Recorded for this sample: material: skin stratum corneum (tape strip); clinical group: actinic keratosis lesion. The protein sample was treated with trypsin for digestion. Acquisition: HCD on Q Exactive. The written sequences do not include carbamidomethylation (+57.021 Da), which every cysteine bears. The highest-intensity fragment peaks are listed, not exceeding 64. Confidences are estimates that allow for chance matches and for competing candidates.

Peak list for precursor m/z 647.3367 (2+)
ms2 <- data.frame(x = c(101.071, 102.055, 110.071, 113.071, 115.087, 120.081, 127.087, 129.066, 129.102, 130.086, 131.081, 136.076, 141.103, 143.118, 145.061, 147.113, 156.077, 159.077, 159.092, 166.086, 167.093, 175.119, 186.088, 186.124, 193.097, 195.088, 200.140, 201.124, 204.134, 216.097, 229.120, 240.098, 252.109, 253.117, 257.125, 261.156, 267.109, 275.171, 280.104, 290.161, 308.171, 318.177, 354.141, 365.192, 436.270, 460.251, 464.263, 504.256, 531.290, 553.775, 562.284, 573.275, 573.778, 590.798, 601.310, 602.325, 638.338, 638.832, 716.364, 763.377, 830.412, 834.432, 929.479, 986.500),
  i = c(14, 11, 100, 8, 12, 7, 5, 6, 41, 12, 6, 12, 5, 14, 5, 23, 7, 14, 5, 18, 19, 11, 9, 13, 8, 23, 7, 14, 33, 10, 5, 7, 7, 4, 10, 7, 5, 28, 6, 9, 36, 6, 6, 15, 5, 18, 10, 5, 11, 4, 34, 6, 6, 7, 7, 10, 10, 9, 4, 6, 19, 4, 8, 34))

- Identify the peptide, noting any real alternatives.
    LGHGVNNAAGQAGK (confidence 0.99)

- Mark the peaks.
  110.07 immonium H; 129.10 y1-H2O; 308.17 b3; 986.50 y11; 562.28 y12^2; 204.13 y2; 275.17 y3; 195.09 int GH; 147.11 y1; 167.09 int GH-CO; 830.41 y9; 460.25 y5; 365.19 b4; 101.07 immonium Q; 143.12 a2; 186.12 y2-H2O; 130.09 y1-NH3; 531.29 y6; 602.33 y7; 464.26 b5; 638.34 parent-H2O^2; 257.13 int NAA; 186.09 int NA; 290.16 b3-H2O; 929.48 y10; 590.80 y13^2; 252.11 int GHG; 129.07 int AG; 763.38 b8; 436.27 a5; 553.78 y12-NH3^2; 716.36 y8; 834.43 b9

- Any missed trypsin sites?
  There are none.

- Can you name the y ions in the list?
  y1, y2, y3, y5, y6, y7, y8, y9, y10, y11, y12 and y13.

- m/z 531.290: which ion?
  The annotation at m/z 531.290 is y6, which stands for the last 6 residues (AGQAGK), charge 1+.